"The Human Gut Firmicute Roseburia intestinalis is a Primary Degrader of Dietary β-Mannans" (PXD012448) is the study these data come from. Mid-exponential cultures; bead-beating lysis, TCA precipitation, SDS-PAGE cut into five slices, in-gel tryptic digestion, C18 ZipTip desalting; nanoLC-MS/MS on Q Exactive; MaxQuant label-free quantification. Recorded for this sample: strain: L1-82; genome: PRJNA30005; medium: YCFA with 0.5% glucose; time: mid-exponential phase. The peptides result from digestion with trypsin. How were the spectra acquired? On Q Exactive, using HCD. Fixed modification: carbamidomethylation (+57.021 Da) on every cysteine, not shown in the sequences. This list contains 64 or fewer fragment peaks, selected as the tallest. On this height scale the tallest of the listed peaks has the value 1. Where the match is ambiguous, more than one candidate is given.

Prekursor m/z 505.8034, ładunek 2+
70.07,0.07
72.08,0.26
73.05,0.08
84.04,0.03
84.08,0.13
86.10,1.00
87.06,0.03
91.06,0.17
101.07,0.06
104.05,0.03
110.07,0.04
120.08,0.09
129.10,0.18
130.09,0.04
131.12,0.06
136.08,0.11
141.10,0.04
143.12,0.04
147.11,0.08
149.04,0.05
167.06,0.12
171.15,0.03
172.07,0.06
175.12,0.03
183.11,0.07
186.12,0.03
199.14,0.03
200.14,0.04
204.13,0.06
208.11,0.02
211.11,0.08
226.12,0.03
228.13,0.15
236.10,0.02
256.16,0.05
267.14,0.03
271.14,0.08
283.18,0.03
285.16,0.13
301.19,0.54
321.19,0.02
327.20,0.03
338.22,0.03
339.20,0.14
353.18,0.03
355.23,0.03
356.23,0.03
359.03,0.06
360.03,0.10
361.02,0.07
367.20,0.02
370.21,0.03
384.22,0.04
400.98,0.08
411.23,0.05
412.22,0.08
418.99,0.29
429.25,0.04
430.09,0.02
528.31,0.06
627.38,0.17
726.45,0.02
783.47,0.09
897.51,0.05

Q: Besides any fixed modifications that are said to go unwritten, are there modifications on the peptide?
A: No modification to report.

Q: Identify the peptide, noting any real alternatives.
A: INGVVVQPGK
Assignment confidence: 99%

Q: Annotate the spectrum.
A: 70.07 immonium P, 72.08 immonium V, 84.04 immonium Q-NH3, 84.08 immonium K-NH3, 86.10 immonium L/I, 87.06 immonium N, 101.07 immonium Q, 129.10 y1-H2O, 130.09 y1-NH3, 147.11 y1, 171.15 int(VV-CO), 172.07 int(NG), 186.12 y2-H2O, 199.14 int(VV), 200.14 a2, 204.13 y2, 211.11 b2-NH3, 226.12 int(QP), 228.13 b2, 256.16 int(GVV), 267.14 b3-H2O, 271.14 int(NGV), 283.18 y3-H2O, 285.16 b3, 301.19 y3, 327.20 int(VVQ), 355.23 int(GVVV), 356.23 a4, 367.20 b4-NH3, 370.21 int(NGVV), 384.22 b4, 411.23 y4-H2O, 412.22 y4-NH3, 429.25 y4, 528.31 y5, 627.38 y6, 726.45 y7, 783.47 y8, 897.51 y9